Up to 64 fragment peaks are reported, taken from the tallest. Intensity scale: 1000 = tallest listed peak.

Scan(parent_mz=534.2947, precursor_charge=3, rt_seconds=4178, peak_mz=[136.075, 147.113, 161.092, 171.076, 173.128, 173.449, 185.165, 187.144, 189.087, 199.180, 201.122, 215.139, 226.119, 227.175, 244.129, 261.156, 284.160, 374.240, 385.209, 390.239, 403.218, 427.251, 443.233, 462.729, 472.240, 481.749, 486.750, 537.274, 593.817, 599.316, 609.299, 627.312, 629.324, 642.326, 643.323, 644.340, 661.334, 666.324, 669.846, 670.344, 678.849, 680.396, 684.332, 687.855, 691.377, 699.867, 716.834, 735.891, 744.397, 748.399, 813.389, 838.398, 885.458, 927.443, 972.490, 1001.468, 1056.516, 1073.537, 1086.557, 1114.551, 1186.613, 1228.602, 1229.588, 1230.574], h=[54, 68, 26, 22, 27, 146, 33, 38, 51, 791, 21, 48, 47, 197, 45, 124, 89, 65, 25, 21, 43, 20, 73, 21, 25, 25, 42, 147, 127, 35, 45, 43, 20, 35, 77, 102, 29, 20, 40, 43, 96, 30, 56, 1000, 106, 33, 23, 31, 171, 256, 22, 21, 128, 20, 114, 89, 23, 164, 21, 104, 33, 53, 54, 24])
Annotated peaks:
147.113: y1 +K
261.156: y2 +N
374.240: y3 +L
691.377: y6 +PGY
748.399: y7 +G
885.458: y8 +H
443.233: y8 2+
972.490: y9 +S
486.750: y9 2+
1073.537: y10 +T
537.274: y10 2+
1186.613: y11 +I
593.817: y11 2+
644.340: y12 2+ +T
687.855: y13 2+ +S
744.397: y14 2+ +I
227.175: b2 +II
244.129: y2-NH3
1056.516: y10-NH3
678.849: y13-H2O 2+
199.180: a2
161.092: internal-ST-CO
171.076: internal-ST-H2O
173.128: internal-IS-CO
187.144: internal-TI-CO
189.087: internal-ST
201.122: internal-IS
215.139: internal-TI
403.218: internal-STIT
136.075: imm Y
Best match: IISTITSHGPGYLNK [99%]
Mass error: +0.1 ppm | Bonds covered: 12 of 14 | Protein: Formate acetyltransferase (pflB, A0ABV1D1X5) | Taxon: Enterocloster hominis | Observed mass: 1599.862 Da

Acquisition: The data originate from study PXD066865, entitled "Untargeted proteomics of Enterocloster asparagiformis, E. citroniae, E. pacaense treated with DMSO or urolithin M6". Sample details: material: cell lysate; treatment: vehicle (DMSO); time: 4 h. The protease used was trypsin. Instrument: Orbitrap Fusion.